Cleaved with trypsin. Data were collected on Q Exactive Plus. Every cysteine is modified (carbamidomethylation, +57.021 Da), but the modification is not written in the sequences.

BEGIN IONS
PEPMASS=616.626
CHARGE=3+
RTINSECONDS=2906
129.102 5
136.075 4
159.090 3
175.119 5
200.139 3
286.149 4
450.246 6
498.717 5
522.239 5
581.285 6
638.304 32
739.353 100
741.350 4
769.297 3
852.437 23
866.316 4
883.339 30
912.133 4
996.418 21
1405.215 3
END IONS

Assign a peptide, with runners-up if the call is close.
KDFMSCNLITGMFQR
Confidence: almost certain
Competing matches: none

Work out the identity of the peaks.
175.119 [y1]; 286.149 [y2-NH3]; 450.246 [y3]; 498.717 [b8++]; 522.239 [b4]; 581.285 [y4]; 638.304 [y5]; 739.353 [y6]; 769.297 [b6]; 852.437 [y7]; 866.316 [b7-NH3]; 883.339 [b7]; 996.418 [b8]